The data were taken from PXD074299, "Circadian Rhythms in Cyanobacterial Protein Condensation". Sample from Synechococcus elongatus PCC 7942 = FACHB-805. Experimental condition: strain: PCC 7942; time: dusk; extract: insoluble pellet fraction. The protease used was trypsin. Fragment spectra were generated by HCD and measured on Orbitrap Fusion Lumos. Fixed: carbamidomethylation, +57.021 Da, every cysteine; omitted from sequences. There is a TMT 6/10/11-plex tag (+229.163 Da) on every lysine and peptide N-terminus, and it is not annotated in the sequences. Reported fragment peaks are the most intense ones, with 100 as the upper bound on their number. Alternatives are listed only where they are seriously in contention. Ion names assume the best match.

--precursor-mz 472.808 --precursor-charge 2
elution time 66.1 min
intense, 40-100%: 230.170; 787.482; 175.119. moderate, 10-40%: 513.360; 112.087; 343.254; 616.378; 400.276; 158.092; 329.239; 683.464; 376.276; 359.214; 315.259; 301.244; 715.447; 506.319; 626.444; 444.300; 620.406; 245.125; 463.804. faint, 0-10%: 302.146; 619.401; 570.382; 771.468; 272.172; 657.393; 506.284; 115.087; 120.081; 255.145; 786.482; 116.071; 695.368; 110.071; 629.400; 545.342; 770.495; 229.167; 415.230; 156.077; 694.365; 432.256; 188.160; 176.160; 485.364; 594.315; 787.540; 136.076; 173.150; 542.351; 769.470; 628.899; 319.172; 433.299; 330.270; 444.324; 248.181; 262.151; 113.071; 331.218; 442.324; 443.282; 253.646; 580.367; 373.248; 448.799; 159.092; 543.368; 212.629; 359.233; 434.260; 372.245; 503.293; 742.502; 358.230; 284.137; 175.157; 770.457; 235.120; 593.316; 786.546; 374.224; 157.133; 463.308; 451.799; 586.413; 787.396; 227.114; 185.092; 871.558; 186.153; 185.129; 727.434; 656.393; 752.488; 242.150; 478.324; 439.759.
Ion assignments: [(175.12, "y1"), (262.15, "y2"), (319.17, "y3"), (432.26, "y4"), (545.34, "y5"), (616.38, "y6"), (329.24, "b1"), (400.28, "b2"), (513.36, "b3"), (626.44, "b4"), (683.46, "b5"), (770.50, "b6"), (158.09, "y1-NH3"), (245.13, "y2-NH3"), (302.15, "y3-NH3"), (415.23, "y4-NH3"), (752.49, "b6-H2O"), (301.24, "a1"), (485.36, "a3"), (742.50, "a6"), (463.80, "precursor-H2O²⁺"), (112.09, "imm R-NH3"), (230.17, "tag ion")]
Peptide: VAILGSR - very high
Modifications: only the fixed ones | Intensity explained: 46% | Bond coverage: 6 of 6 | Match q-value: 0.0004 | From protein: DNA recombination-mediator protein A (Synpcc7942_0864, Q31PX5) | Location: 33-39 | Protein's organism: Synechococcus elongatus | Neutral mass: 943.601 Da